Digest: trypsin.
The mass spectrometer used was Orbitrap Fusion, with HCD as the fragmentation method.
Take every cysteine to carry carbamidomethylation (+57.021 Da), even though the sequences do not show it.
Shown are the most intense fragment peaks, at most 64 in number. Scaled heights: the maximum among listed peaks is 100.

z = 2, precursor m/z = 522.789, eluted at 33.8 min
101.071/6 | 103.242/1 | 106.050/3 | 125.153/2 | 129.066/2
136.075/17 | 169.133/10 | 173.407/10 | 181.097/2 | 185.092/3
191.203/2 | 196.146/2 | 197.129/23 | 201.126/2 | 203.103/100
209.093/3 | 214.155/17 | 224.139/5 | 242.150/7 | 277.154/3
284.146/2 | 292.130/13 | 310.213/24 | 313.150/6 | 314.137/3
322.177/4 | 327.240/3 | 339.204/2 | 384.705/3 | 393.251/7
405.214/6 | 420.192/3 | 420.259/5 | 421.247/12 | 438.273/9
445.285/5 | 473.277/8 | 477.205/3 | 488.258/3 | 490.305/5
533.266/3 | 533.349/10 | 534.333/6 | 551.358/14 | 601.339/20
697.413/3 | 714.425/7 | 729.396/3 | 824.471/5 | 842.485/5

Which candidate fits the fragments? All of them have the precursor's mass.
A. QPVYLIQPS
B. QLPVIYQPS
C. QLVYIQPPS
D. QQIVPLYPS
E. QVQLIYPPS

B. Matched b and y ions stand at 6 for A, 8 for B, 4 for C, 3 for D and 3 for E.

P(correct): 99%
Annotated peaks: 101.071 a1 | 106.050 y1 | 136.075 imm Y | 169.133 PV-CO internal | 185.092 y2-H2O | 197.129 PV internal | 203.103 y2 | 214.155 a2 | 224.139 b2-H2O | 242.150 b2 | 277.154 IY internal | 292.130 YQ internal | 310.213 LPV internal | 313.150 y3-H2O | 314.137 y3-NH3 | 322.177 b3-NH3 | 339.204 b3 | 405.214 IYQ internal | 420.259 b4-H2O | 421.247 b4-NH3 | 438.273 b4 | 473.277 PVIY internal | 477.205 y4-NH3 | 533.349 b5-H2O | 534.333 b5-NH3 | 551.358 b5 | 601.339 PVIYQ internal | 714.425 b6 | 824.471 b7-H2O | 842.485 b7